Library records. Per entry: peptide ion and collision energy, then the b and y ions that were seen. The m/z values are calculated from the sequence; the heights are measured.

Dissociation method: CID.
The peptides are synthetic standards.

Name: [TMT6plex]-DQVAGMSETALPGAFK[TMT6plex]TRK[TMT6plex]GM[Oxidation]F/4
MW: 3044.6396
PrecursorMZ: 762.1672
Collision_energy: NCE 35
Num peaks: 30
473.256 2 b(2)
572.324 24 b(3)
633.374 2 y(13)+++
643.361 8 b(4)
700.383 14 b(5)
710.071 3 y(15)+++
727.401 2 y(4)
739.082 7 y(16)+++
744.942 2 y(8)++
780.460 2 y(9)++
801.769 2 y(18)+++
808.971 4 y(10)++
825.448 46 y(19)+++
831.423 21 b(6)
857.497 100 y(11)++
858.471 20 y(20)+++
883.502 2 y(5)
901.157 2 y(21)+++
914.039 15 y(12)++
918.455 5 b(7)
949.558 11 y(13)++
960.861 1 b(21)+++
1000.082 10 y(14)++
1047.498 3 b(8)
1064.603 6 y(15)++
1108.119 2 y(16)++
1202.150 1 y(18)++
1219.583 4 b(10)
1332.667 3 b(11)
1367.270 1 b(20)++

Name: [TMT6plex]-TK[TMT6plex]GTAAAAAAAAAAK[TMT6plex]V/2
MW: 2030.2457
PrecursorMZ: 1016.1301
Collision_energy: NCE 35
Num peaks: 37
331.218 2 b(1)
475.344 8 y(2)
546.381 11 y(3)
557.843 2 y(11)++
565.850 2 b(8)++
601.369 8 b(9)++
617.418 11 y(4)
636.887 7 b(10)++
643.885 3 y(13)++
672.406 13 b(11)++
688.476 16 b(2)
707.925 8 b(12)++
743.443 8 b(13)++
745.497 5 b(3)
759.493 7 y(6)
778.962 2 b(14)++
830.530 10 y(7)
846.545 6 b(4)
851.025 10 y(15)++
901.567 13 y(8)
917.582 24 b(5)
957.591 100 b(15)++
972.604 18 y(9)
988.619 16 b(6)
1043.641 7 y(10)
1059.656 12 b(7)
1114.678 6 y(11)
1130.693 11 b(8)
1185.715 4 y(12)
1201.730 12 b(9)
1272.768 11 b(10)
1286.763 3 y(13)
1343.784 18 y(14)
1414.842 12 b(12)
1485.879 12 b(13)
1556.916 9 b(14)
1701.042 2 y(15)

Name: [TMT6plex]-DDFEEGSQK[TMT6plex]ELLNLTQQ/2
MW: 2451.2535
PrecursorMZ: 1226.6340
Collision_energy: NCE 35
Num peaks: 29
345.197 2 b(1)
460.224 18 b(2)
607.292 5 b(3)
736.335 13 b(4)
747.877 6 b(9)++
812.399 27 b(10)++
865.378 18 b(5)
868.941 31 b(11)++
922.399 5 b(6)
923.491 2 y(14)++
925.483 50 b(12)++
982.504 100 b(13)++
1009.431 4 b(7)
1039.046 75 b(14)++
1089.570 37 b(15)++
1137.490 7 b(8)
1153.599 58 b(16)++
1315.778 5 y(9)
1443.837 3 y(10)
1494.748 7 b(9)
1530.869 2 y(11)
1587.890 10 y(12)
1623.790 10 b(10)
1716.933 4 y(13)
1736.874 9 b(11)
1845.976 1 y(14)
1849.958 9 b(12)
1964.001 3 b(13)
1993.044 6 y(15)

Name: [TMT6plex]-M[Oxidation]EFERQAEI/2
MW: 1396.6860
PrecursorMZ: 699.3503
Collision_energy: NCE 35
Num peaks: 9
469.734 12 b(5)++
506.248 12 b(2)
569.282 12 b(7)++
616.341 31 y(5)
633.803 100 b(8)++
653.317 12 b(3)
782.359 19 b(4)
892.452 25 y(7)
1021.495 12 y(8)

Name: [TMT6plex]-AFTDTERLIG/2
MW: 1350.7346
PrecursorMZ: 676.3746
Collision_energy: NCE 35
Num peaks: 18
301.207 15 b(1)
302.207 1 y(3)
448.276 12 b(2)
458.309 24 y(4)
525.775 45 b(7)++
526.275 28 y(9)++
549.323 10 b(3)
582.317 29 b(8)++
587.351 6 y(5)
638.859 38 b(9)++
664.350 86 b(4)
688.399 100 y(6)
765.398 14 b(5)
803.426 7 y(7)
894.441 22 b(6)
904.473 13 y(8)
1051.542 21 y(9)
1163.626 1 b(8)

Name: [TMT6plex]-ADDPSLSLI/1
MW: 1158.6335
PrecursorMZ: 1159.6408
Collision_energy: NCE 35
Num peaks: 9
416.234 16 b(2)
531.261 100 b(3)
532.334 3 y(5)
628.314 1 b(4)
629.387 3 y(6)
715.346 7 b(5)
828.430 20 b(6)
915.462 25 b(7)
1028.546 33 b(8)

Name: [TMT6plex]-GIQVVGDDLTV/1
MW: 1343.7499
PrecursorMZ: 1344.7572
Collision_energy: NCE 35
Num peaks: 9
400.276 4 b(2)
528.334 23 b(3)
627.403 32 b(4)
726.471 42 b(5)
783.493 8 b(6)
898.520 69 b(7)
1013.547 100 b(8)
1126.631 51 b(9)
1227.678 43 b(10)

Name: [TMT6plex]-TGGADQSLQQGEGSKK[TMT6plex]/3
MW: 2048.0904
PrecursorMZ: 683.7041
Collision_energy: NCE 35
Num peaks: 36
252.689 3 y(2)++
296.205 5 y(3)++
324.716 27 y(4)++
331.218 17 b(1)
376.276 51 y(1)
388.239 4 b(2)
389.237 4 y(5)++
417.748 29 y(6)++
445.261 8 b(3)
481.777 23 y(7)++
504.371 28 y(2)
516.298 20 b(4)
545.806 19 y(8)++
591.403 35 y(3)
602.348 35 y(9)++
631.325 100 b(5)
645.864 33 y(10)++
648.424 80 y(4)
709.894 31 y(11)++
759.383 40 b(6)
767.407 9 y(12)++
777.467 23 y(5)
831.436 7 y(14)++
834.488 71 y(6)
837.418 4 b(15)++
846.415 64 b(7)
859.947 12 y(15)++
959.500 39 b(8)
962.547 24 y(7)
1087.558 37 b(9)
1090.605 17 y(8)
1215.617 12 b(10)
1272.638 4 b(11)
1290.721 3 y(10)
1401.681 16 b(12)
1545.734 5 b(14)

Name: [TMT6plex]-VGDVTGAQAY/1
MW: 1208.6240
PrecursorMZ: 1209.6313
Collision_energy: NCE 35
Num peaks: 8
386.260 3 b(2)
501.287 66 b(3)
600.355 20 b(4)
701.403 23 b(5)
758.425 29 b(6)
829.462 53 b(7)
957.520 100 b(8)
1028.557 76 b(9)

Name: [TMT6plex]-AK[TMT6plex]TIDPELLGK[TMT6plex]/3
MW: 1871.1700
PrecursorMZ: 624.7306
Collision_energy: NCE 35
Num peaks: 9
376.276 2 y(1)
433.297 3 y(2)
494.316 100 b(5)++
546.381 2 y(3)
607.863 3 y(9)++
659.465 2 y(4)
663.905 2 b(8)++
720.447 3 b(9)++
885.561 46 y(6)

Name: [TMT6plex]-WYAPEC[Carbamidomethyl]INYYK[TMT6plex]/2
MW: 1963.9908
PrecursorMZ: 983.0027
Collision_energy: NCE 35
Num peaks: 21
376.276 10 y(1)
416.250 21 b(1)
539.339 10 y(2)
579.313 34 b(2)
650.350 50 b(3)
658.331 3 y(8)++
702.402 11 y(3)
747.403 2 b(4)
816.445 18 y(4)
876.445 11 b(5)
929.529 7 y(5)
1036.476 5 b(6)
1089.560 13 y(6)
1149.560 7 b(7)
1218.603 4 y(7)
1263.603 9 b(8)
1315.655 100 y(8)
1386.693 35 y(9)
1426.666 8 b(9)
1549.756 24 y(10)
1589.730 8 b(10)

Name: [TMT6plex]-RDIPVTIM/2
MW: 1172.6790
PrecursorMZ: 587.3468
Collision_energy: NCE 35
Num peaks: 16
263.142 8 y(2)
356.221 7 b(4)++
364.190 2 y(3)
386.271 4 b(1)
405.755 18 b(5)++
456.279 94 b(6)++
463.258 1 y(4)
501.298 53 b(2)
512.821 100 b(7)++
560.311 14 y(5)
614.382 18 b(3)
673.395 31 y(6)
711.435 1 b(4)
810.503 25 b(5)
911.551 43 b(6)
1024.635 7 b(7)